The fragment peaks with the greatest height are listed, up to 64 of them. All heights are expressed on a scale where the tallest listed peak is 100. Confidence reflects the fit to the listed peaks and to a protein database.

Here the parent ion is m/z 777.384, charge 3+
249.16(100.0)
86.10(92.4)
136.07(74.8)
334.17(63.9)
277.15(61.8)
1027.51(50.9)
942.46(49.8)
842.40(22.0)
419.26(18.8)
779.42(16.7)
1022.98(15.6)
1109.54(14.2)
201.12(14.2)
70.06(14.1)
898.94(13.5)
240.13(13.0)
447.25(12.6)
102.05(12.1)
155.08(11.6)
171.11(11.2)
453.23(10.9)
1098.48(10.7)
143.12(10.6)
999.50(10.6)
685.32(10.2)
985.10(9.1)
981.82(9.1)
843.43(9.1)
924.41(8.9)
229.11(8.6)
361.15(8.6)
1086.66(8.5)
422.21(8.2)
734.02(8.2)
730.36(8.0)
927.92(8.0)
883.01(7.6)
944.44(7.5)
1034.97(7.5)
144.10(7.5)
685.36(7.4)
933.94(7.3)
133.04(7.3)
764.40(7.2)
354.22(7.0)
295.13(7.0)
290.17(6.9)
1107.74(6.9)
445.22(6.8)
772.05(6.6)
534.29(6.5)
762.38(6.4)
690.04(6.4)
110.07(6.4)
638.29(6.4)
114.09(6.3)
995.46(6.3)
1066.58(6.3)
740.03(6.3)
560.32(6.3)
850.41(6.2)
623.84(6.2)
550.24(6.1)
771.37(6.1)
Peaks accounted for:
* 290.17 = y2+
* 453.23 = y3+
* 1098.48 = y9+
* 762.38 = y13++
* 842.40 = y14++
* 898.94 = y15++
* 942.46 = y16++
* 1027.51 = y18++
* 277.15 = b2+
* 334.17 = b3+
* 447.25 = b4+
* 534.29 = b5+
* 550.24 = y4-H2O+
* 933.94 = y16-NH3++
* 249.16 = a2+
* 419.26 = a4+
* 86.10 = imm L/I
* 102.05 = imm E
* 133.04 = imm C(cam)
* 136.07 = imm Y
Best hit: LYGISLC[Carbamidomethyl]QAILDETKGDYE[Methyl]K
Match confidence: 35%

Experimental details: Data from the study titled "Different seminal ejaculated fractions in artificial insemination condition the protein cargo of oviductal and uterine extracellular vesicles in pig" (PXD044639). The specimen is from Sus scrofa domesticus. Sample conditions: strain: Large White x Landrace crossbred sows; time: day 6 after onset of estrus or insemination; method: Agilent 6550 Q-TOF, reversed-phase C18, positive ESI, auto MS/MS. The peptides result from digestion with trypsin. Peptides were fragmented with CID.